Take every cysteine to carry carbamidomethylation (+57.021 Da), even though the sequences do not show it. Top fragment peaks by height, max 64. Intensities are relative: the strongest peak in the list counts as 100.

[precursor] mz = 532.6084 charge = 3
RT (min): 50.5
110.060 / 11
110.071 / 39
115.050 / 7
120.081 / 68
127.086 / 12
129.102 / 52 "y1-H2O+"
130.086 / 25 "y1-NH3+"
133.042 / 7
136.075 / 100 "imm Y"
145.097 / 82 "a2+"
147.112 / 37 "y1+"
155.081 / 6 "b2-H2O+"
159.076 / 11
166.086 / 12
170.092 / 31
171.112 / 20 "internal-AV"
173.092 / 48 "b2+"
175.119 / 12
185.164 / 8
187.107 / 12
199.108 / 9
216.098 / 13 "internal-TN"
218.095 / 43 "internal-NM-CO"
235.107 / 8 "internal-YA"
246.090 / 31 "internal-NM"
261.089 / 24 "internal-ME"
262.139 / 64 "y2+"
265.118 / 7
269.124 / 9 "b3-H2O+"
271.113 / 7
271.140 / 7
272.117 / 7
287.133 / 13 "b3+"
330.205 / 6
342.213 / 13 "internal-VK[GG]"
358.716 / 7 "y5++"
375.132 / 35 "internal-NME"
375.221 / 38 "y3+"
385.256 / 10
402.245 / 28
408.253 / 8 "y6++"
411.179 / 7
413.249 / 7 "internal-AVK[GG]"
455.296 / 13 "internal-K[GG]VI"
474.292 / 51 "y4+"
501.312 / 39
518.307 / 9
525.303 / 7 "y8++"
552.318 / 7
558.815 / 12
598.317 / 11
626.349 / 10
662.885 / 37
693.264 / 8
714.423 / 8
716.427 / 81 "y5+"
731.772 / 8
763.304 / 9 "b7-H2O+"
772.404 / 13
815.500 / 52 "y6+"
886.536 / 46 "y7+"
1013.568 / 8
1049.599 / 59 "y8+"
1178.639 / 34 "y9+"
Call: ATNMEYAVK[GG]VIDK
How sure: near certain
Modifications: a diglycine remnant of ubiquitin on K9
Calculated mass: 1594.8025 Da
Precursor mass error: +0.5 ppm
Source protein: Ribosomal protein S6 kinase alpha-1 (Rps6ka1, P18653)
Taxon: Mus musculus
Observed mass: 1594.803 Da
Residues whose order the peaks leave open: A1-T2

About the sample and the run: Source organism: Mus musculus. Sample conditions: material: macrophages; treatment: lipopolysaccharide; extract: K-ε-GG ubiquitin remnant peptide enrichment. The digesting enzyme was trypsin. The measurements used Q Exactive as the mass spectrometer and HCD for fragmentation.